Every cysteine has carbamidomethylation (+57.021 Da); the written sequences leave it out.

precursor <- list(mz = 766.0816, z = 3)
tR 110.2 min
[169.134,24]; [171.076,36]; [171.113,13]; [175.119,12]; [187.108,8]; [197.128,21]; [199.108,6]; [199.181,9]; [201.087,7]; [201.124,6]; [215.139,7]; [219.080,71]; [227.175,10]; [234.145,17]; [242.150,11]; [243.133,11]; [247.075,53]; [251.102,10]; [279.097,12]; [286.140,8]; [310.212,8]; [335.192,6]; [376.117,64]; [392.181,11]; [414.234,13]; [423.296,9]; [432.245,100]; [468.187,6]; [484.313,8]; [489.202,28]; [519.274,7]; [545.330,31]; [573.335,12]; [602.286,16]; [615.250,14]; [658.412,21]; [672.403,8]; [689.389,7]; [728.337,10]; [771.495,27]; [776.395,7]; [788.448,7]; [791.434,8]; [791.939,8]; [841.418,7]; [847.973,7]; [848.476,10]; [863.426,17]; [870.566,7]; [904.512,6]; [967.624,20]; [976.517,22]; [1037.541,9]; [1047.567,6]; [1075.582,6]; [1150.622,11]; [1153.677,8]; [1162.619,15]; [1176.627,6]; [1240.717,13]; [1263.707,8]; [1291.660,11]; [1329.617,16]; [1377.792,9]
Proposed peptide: DMELLIFGHSGEPVLLLPTSK
Conf.: very high, 99%
Monoisotopic mass: 2295.2185 Da; Intensity explained: 70%; Bonds covered: 16 of 20; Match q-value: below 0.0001; Source protein: Esterase (MXAN_7021, Q1CWT9); Residues: 16-36; Organism: Myxococcus xanthus
Labelled peaks: 234.15 = y2+, 335.19 = y3+, 432.25 = y4+, 545.33 = y5+, 658.41 = y6+, 771.50 = y7+, 870.57 = y8+, 967.62 = y9+, 484.31 = y9++, 1153.68 = y11+, 1240.72 = y12+, 1377.79 = y13+, 689.39 = y13++, 791.43 = y15++, 847.97 = y16++, 904.51 = y17++, 247.08 = b2+, 376.12 = b3+, 489.20 = b4+, 602.29 = b5+, 1329.62 = b12+, 414.23 = y4-H2O+, 219.08 = a2+, 169.13 = internal PV-CO, 171.11 = internal PT-CO, 197.13 = internal PV, 199.11 = internal PT, 199.18 = internal LL-CO, 215.14 = internal EL-CO, 227.18 = internal LL, 243.13 = internal EL, 286.14 = internal PTS, 310.21 = internal PVL, 423.30 = internal PVLL, 791.94 = y15++ iso1, 848.48 = y16++ iso1

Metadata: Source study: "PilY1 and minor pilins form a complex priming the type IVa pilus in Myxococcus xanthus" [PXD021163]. The biological source of the sample is Myxococcus xanthus DK 1622. Sample details: strain: DK1622 derivative. Digestion was done with trypsin. Which instrument? Q Exactive.